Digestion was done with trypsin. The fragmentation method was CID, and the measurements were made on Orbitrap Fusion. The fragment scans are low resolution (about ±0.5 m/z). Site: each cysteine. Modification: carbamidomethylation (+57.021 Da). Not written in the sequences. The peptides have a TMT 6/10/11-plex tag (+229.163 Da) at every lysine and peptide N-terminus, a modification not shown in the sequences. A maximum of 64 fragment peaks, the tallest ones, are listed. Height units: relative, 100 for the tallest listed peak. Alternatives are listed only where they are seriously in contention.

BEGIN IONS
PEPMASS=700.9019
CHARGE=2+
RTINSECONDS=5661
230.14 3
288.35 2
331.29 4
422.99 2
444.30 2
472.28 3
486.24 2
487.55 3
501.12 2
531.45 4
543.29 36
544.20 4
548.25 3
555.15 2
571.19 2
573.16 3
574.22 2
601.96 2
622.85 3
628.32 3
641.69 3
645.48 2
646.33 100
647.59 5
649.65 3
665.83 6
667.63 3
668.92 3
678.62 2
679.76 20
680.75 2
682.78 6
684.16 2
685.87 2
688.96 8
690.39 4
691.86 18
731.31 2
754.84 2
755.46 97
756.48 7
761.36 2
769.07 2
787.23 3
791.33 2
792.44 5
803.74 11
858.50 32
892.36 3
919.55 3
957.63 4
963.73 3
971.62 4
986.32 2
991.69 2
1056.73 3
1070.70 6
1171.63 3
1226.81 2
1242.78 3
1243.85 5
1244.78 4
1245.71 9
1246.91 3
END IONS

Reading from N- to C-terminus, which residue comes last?
It is arginine (R).

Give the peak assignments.
543.29 = y5; 755.46 = y7 +PD; 957.63 = y9 +SD; 444.30 = b2 +TL; 531.45 = b3 +S; 646.33 = b4 +D; 858.50 = b6 +PD; 971.62 = b7 +L; 1226.81 = b10 +VVG; 691.86 = prec-H2O++; 544.20 = y5 isotope; 756.48 = y7 isotope

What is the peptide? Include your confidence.
TLSDPDLVVGR
Conf.: confident, 99%

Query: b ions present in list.
b2, b3, b4, b6, b7 and b10.

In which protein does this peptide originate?
Uncharacterized protein (PAPYR_4926, A0ABQ8UK01), residues 444 to 454.

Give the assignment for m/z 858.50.
At m/z 858.50 the ion is b6, which denotes the first 6 residues (TLSDPD), charge 1+.